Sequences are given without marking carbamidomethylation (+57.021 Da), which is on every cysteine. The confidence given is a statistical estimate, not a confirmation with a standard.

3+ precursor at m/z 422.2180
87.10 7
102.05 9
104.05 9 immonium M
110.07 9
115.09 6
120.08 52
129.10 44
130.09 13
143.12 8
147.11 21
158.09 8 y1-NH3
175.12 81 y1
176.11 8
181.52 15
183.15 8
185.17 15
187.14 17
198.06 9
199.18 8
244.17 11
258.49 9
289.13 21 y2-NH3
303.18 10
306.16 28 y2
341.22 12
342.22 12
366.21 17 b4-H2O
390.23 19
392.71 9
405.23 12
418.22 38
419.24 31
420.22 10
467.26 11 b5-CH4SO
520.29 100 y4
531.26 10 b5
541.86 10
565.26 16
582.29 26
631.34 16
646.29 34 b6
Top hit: KPASM[Oxidation]DVTLMR, probability 99%
Modified residues: oxidation on M5
Molecular formula: C52H93N15O17S2
Monoisotopic mass: 1263.6315 Da
Intensity explained: 40%
Bond coverage: 5 of 10
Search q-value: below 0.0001
Organism: Toxoplasma gondii
Measured neutral mass: 1263.632 Da
Order taken from the database: K1-M5, T8-L9

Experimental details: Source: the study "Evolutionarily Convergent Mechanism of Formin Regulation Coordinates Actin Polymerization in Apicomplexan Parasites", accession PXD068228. Material from Toxoplasma gondii ME49 was analysed. Sample conditions: strain: ME49; extract: in-gel tryptic digest. Digestion of the proteins employed trypsin. The instrument in this experiment was Orbitrap Eclipse.